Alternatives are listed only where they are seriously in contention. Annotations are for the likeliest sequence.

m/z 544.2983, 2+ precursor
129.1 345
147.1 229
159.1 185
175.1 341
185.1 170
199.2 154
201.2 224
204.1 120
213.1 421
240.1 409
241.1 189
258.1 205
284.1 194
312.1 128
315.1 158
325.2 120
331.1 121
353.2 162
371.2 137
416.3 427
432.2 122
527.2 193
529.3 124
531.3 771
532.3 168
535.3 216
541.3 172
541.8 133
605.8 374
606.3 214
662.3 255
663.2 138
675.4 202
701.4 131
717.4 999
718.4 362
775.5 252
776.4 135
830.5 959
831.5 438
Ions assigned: 159.1 -> W immonium, 175.1 -> y1+, 240.1 -> b2-H2O+, 258.1 -> b2+, 353.2 -> b3-H2O+, 371.2 -> b3+, 416.3 -> y3+, 529.3 -> a4+, 531.3 -> y4+, 532.3 -> y4+ isotope, 535.3 -> p-H2O++, 717.4 -> y5+, 718.4 -> y5+ isotope, 830.5 -> y6+, 831.5 -> y6+ isotope
Proposed peptides:
  EQLWDIKR (confidence 99%)
Modifications: none | Molecular formula: C49H78N14O14 | Mass error: -0.1 ppm | Bonds covered: 5 of 7 | Protein match: Carbamoyl phosphate synthase large chain (carB, Q110M4) | Taxon: Trichodesmium erythraeum | Neutral mass: 1086.582 Da | Stretches of unproven order: E1-Q2, I6-K7

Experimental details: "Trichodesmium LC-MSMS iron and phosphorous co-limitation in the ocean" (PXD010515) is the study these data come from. The biological source of the sample is Trichodesmium erythraeum IMS101. Digestion was done with trypsin. Which instrument? Orbitrap Fusion. MS2 resolution: low (0.5 m/z tolerance).